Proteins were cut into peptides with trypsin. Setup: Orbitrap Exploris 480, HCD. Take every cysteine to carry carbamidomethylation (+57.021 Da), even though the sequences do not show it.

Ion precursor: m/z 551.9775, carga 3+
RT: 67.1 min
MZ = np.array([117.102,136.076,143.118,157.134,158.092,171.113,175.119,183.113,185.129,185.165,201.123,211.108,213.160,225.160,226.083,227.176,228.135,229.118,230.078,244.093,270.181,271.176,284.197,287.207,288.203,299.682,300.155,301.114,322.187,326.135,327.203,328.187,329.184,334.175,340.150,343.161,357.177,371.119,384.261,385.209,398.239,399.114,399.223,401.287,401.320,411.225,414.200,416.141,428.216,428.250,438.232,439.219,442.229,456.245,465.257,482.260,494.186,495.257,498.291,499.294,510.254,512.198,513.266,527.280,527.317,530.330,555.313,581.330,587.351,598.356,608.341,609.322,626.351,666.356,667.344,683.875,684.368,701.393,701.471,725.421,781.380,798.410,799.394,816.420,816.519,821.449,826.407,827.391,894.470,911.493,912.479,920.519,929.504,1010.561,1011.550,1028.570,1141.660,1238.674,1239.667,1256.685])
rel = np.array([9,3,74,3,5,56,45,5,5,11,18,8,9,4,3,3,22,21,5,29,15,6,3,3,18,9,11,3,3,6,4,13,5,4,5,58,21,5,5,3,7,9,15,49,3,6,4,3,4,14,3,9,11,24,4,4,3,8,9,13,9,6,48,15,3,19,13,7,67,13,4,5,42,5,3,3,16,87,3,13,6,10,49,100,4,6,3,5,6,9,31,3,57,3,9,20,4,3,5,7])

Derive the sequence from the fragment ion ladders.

The precursor m/z of 551.9775 at charge 3+ translates to a neutral mass of 1652.911 Da.

y ladder from the C-terminus, baseline water + proton = 19.018:
y1 175.119: +156.101 = R
y2 288.203: +113.084 = L/I
y3 401.287: +113.084 = L/I
y4 530.330: +129.043 = E
y5 587.351: +57.021 = G
y6 701.393: +114.042 = N
y7 816.420: +115.027 = D
y8 929.504: +113.084 = L/I
y9 1028.570: +99.066 = V
y10 1141.660: +113.090 = L/I
y11 1256.685: +115.025 = D
From: last y ion; to: whole peptide (MH+); difference: 397.23 = residues not identified by this step

b ions read from the N-terminal end; the starting point is a proton (1.007):
b2 171.113: +170.106 = a gap (could be A + V, or G + L/I, in either order)
b3 270.181: +99.068 = V
b4 398.239: +128.058 = Q
b5 513.266: +115.027 = D
b6 626.351: +113.085 = L/I
b7 725.421: +99.070 = V

That gives <gap 170.106>VQDLVLDNGELLR; these steps do not settle the rest. L = Leu or Ile.

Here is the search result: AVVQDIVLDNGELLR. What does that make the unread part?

170.106 = AV (calculated 170.106)
Peptide mass: 1652.910 Da (calculated).

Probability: 0.99
Assignments:
mz,ion
175.119,y1
288.203,y2
401.287,y3
530.330,y4
587.351,y5
701.393,y6
816.420,y7
929.504,y8
465.257,y8++
1028.570,y9
1141.660,y10
1256.685,y11
171.113,b2
270.181,b3
398.239,b4
513.266,b5
626.351,b6
725.421,b7
158.092,y1-NH3
271.176,y2-NH3
384.261,y3-NH3
684.368,y6-NH3
798.410,y7-H2O
799.394,y7-NH3
911.493,y8-H2O
912.479,y8-NH3
1010.561,y9-H2O
1011.550,y9-NH3
1238.674,y11-H2O
1239.667,y11-NH3
683.875,y12-H2O++
495.257,b5-H2O
608.341,b6-H2O
609.322,b6-NH3
143.118,a2
598.356,a6
185.165,int. IV-CO
201.123,int. DI-CO
213.160,int. IV
227.176,int. LL
228.135,int. VQ
229.118,int. DI
230.078,int. DN
244.093,int. QD
300.155,int. GEL
301.114,int. NGE
327.203,int. VVQ
328.187,int. DIV
343.161,int. VQD
357.177,int. QDI
414.200,int. NGEL
416.141,int. DNGE
442.229,int. VVQD
456.245,int. VQDI